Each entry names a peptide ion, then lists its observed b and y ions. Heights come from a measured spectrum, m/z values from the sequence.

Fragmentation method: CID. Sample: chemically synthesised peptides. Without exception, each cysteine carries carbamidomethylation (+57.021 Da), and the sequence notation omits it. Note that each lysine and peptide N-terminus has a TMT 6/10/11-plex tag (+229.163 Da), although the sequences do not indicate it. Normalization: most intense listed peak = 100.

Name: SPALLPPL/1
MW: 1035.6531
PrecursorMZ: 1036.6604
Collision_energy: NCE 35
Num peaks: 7
317.202 3 b1+
326.207 3 y3+
485.292 13 b3+
598.376 56 b4+
711.460 100 b5+
720.465 4 y7+
808.513 5 b6+

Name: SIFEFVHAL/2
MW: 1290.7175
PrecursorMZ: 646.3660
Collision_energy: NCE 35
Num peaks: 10
340.198 11 y3+
439.266 2 y4+
545.300 100 b7++
577.355 1 b3+
580.819 75 b8++
586.335 4 y5+
706.397 11 b4+
853.466 19 b5+
952.534 75 b6+
1089.593 1 b7+

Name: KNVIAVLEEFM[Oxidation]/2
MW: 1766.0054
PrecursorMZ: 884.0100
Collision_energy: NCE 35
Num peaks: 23
313.122 7 y2+
442.164 2 y3+
492.834 20 b5++
542.368 26 b6++
571.207 2 y4+
587.428 2 b1+
598.910 32 b7++
663.431 35 b8++
684.291 6 y5+
701.471 3 b2+
727.953 100 b9++
783.359 3 y6+
800.539 10 b3+
801.487 76 b10++
854.396 5 y7+
913.624 15 b4+
967.480 1 y8+
984.661 15 b5+
1083.729 28 b6+
1196.813 18 b7+
1325.856 12 b8+
1454.898 11 b9+
1601.967 1 b10+

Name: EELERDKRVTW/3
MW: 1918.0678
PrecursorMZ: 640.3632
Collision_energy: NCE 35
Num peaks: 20
359.213 9 b1+
443.745 8 b5++
459.790 73 y5++
488.255 20 b2+
501.259 100 b6++
517.303 23 y6++
561.314 6 y4+
595.354 33 y7++
601.339 8 b3+
659.875 3 y8++
679.888 5 b7++
716.417 29 y9++
730.382 27 b4+
757.938 3 b8++
780.938 17 y10++
857.996 2 b10++
886.483 8 b5+
918.572 41 y5+
1001.510 21 b6+
1033.599 3 y6+

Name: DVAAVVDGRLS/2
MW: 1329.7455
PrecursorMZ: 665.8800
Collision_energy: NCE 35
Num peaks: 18
219.134 1 y2+
345.197 18 b1+
432.257 95 y4+
444.266 10 b2+
515.303 13 b3+
547.283 4 y5+
556.817 49 b9++
586.340 20 b4+
613.359 16 b10++
646.352 5 y6+
685.408 22 b5+
745.420 5 y7+
784.477 13 b6+
816.457 8 y8+
887.495 12 y9+
899.504 100 b7+
956.525 2 b8+
986.563 11 y10+

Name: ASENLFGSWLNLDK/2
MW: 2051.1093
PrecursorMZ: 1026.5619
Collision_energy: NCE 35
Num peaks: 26
301.207 6 b1+
376.276 100 y1+
388.239 8 b2+
491.303 23 y2+
517.282 25 b3+
604.387 18 y3+
631.325 61 b4+
718.430 47 y4+
744.409 71 b5+
831.514 39 y5+
832.946 11 y12++
891.477 67 b6+
948.499 43 b7+
1035.531 19 b8+
1104.625 25 y7+
1161.646 82 y8+
1221.610 21 b9+
1308.715 64 y9+
1334.694 32 b10+
1421.799 15 y10+
1448.737 20 b11+
1535.842 21 y11+
1561.821 15 b12+
1664.885 5 y12+
1676.848 82 b13+
1751.917 14 y13+

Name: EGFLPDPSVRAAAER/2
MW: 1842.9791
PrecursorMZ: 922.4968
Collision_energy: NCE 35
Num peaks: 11
359.213 1 b1+
478.767 6 y9++
517.273 1 y5+
563.303 6 b3+
676.387 11 b4+
743.394 10 y14++
835.441 4 b14++
888.466 100 b6+
956.527 70 y9+
1168.607 1 y11+
1669.875 3 b14+

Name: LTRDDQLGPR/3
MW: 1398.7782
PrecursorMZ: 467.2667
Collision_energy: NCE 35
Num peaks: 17
175.119 3 y1+
272.172 2 y2+
300.705 3 b3++
329.193 9 y3+
343.254 2 b1+
358.219 10 b4++
415.732 100 b5++
442.277 8 y4+
444.302 4 b2+
478.749 1 y8++
479.761 7 b6++
529.273 3 y9++
536.303 4 b7++
564.814 10 b8++
570.336 28 y5+
613.341 7 b9++
685.363 5 y6+